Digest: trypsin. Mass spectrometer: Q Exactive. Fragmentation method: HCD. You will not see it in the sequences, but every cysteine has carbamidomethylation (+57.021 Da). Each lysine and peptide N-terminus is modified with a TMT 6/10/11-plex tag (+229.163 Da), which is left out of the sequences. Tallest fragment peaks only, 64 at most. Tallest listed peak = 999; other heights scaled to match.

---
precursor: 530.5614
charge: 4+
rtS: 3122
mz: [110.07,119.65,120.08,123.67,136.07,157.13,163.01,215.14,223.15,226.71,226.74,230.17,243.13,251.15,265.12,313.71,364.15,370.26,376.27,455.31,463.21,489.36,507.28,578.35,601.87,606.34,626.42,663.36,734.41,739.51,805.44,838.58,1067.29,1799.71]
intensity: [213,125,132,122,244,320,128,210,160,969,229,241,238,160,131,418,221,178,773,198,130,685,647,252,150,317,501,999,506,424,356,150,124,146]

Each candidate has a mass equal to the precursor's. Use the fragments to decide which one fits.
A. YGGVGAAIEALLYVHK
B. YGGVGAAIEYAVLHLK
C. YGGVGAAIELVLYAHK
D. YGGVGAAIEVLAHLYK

Answer B: YGGVGAAIEYAVLHLK.

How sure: 99%
Fragment ions: [(663.36, "b(5)"), (376.27, "y(1)"), (489.36, "y(2)"), (507.28, "b(3)"), (734.41, "b(6)"), (626.42, "y(3)"), (739.51, "y(4)"), (313.71, "y(3) 2+"), (805.44, "b(7)"), (606.34, "b(4)"), (578.35, "a(4)"), (136.07, "immonium Y"), (230.17, "cleaved tag"), (243.13, "internal IE"), (364.15, "internal EYA"), (110.07, "immonium H"), (215.14, "internal IE-CO"), (455.31, "y(6) 2+"), (370.26, "y(4) 2+"), (223.15, "internal LH-CO"), (251.15, "internal LH"), (838.58, "y(5)"), (463.21, "internal EYAV")]